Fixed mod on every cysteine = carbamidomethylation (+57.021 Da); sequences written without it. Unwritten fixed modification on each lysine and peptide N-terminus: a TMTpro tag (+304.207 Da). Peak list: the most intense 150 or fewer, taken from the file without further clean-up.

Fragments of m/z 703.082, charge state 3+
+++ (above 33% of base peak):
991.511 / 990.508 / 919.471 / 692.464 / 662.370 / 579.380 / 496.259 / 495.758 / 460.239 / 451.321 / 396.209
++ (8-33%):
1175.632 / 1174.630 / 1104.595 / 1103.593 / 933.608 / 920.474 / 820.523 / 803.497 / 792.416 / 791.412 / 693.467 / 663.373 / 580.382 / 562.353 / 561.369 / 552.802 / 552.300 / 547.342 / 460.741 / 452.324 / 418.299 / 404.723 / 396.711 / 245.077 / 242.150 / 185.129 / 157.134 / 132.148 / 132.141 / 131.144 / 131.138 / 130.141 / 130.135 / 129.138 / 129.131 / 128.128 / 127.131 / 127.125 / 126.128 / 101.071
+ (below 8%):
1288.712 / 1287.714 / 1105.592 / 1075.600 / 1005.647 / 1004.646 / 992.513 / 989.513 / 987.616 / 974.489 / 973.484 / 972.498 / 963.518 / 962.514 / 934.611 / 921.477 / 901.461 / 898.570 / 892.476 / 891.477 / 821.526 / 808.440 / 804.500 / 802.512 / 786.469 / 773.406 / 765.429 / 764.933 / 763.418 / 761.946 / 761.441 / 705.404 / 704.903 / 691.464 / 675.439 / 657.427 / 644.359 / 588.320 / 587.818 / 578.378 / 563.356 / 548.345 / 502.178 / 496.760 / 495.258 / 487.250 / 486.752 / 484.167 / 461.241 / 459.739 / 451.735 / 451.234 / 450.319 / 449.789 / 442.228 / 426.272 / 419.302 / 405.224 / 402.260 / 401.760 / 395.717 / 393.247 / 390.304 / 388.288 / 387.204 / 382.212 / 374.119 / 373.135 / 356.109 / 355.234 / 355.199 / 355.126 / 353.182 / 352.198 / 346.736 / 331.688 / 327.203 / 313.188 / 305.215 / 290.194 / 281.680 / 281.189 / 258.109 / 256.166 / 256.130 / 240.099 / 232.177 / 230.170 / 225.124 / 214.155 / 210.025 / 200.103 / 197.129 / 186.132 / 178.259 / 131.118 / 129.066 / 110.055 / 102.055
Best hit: IEDEQALALQLQK [high]
Elemental formula: C81[13C]14H161N19[15N]4O29
Calculated monoisotopic mass: 2106.2182 Da
Matched intensity: 69%
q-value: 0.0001
Source protein: Myosin-6 (Myh6, Q02566)
Taxon: Mus musculus
Neutral mass: 2106.224 Da
Order taken from the database: none
Ions assigned:
101.07: Q immonium
102.06: E immonium
126.13: reporter
127.13: reporter
127.13: reporter
128.13: reporter
129.13: reporter
129.14: reporter
130.14: reporter
130.14: reporter
131.14: reporter
131.14: reporter
132.14: reporter
132.15: reporter
157.13: int(AL-28)
185.13: int(AL)
186.13: int(AL) iso1
200.10: int(QA)
214.16: int(LQ-28)
240.10: int(EQ-18)
242.15: int(LQ)
245.08: int(ED)
256.17: int(ALA)
258.11: int(EQ)
281.68: y2-17^2
290.19: y2^2
305.22: tag ion
313.19: int(QAL)
346.74: y3^2
355.13: int(DEQ-18)
355.23: int(LQL)
356.11: int(EDE-18)
373.14: int(DEQ)
374.12: int(EDE)
390.30: a1
418.30: b1
419.30: b1 iso1
426.27: int(LALQ)
442.23: int(EQAL)
451.32: y1
452.32: y1 iso1
502.18: int(EDEQ)
547.34: b2
548.35: b2 iso1
561.37: y2-18
562.35: y2-17
563.36: y2-17 iso1
579.38: y2
580.38: y2 iso1
644.36: b3-18
662.37: b3
663.37: b3 iso1
675.44: y3-17
692.46: y3
693.47: y3 iso1
763.42: a4
773.41: b4-18
791.41: b4
792.42: b4 iso1
802.51: y4-18
803.50: y4-17
804.50: y4-17 iso1
820.52: y4
821.53: y4 iso1
891.48: a5
892.48: a5 iso1
901.46: b5-18
919.47: b5
920.47: b5 iso1
921.48: b5 iso2
933.61: y5
934.61: y5 iso1
962.51: a6
963.52: a6 iso1
972.50: b6-18
973.48: b6-17
974.49: b6-17 iso1
987.62: y6-17
990.51: b6
991.51: b6 iso1
992.51: b6 iso2
1004.65: y6
1005.65: y6 iso1
1075.60: a7
1103.59: b7
1104.60: b7 iso1
1105.59: b7 iso2
1174.63: b8
1175.63: b8 iso1
1287.71: b9
1288.71: b9 iso1

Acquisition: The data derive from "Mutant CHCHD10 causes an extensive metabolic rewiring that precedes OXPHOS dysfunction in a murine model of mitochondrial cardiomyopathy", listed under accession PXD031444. Sample species: Mus musculus. Experimental condition: material: heart. Digestion of the proteins employed trypsin. Acquired on Orbitrap Fusion Lumos with HCD.